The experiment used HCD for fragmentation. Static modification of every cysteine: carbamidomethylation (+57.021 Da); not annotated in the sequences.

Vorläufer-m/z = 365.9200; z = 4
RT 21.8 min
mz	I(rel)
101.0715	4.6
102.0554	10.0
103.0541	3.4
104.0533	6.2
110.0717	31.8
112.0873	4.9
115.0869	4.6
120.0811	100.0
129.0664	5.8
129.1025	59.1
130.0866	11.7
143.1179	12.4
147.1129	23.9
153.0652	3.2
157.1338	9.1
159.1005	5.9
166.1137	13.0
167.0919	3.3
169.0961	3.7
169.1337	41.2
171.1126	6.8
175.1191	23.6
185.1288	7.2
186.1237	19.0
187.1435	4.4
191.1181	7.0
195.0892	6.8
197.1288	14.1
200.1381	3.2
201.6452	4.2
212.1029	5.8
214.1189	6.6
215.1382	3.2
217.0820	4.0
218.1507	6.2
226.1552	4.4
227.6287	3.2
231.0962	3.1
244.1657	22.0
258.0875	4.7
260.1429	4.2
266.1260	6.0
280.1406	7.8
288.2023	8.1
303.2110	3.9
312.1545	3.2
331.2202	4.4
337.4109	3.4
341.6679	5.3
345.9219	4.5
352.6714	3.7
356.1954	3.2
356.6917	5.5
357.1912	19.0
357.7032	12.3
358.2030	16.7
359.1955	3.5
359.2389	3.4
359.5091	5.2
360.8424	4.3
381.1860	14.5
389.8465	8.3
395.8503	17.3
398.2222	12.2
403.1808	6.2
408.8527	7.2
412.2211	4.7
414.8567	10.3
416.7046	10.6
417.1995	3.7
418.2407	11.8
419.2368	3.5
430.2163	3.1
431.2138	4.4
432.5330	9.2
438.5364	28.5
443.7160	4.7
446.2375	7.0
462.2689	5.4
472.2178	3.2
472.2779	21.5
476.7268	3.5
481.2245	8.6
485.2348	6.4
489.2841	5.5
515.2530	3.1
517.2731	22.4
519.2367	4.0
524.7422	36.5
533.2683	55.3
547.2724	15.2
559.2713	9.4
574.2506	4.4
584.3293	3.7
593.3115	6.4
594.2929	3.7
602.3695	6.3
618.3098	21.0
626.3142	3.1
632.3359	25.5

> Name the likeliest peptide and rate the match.
* FAGHSEAGGGSGDRR | 99%

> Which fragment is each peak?
imm. E 102.0554 | imm. H 110.0717 | imm. R-NH3 112.0873 | imm. F 120.0811 | y2++ 166.1137 | y1 175.1191 | a2 191.1181 | internal AGH 266.1260 | y2 331.2202 | y7++ 352.6714 | y8++ 381.1860 | y12+++ 395.8503 | y13+++ 414.8567 | y9++ 416.7046 | y14+++ 438.5364 | y10-H2O++ 472.2178 | y10++ 481.2245 | y11++ 524.7422

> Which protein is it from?
Serine/threonine-protein kinase PAK 4 (PAK4, O96013), residues 138 to 152.

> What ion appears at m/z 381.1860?
The signal at m/z 381.1860 corresponds to y8++, namely the last 8 residues (GGGSGDRR), charge 2+.

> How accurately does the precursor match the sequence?
From the calculated m/z, 365.9211, an error of -3.0 ppm follows.

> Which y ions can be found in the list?
y1, y2, y7, y8, y9, y10, y11, y12, y13 and y14.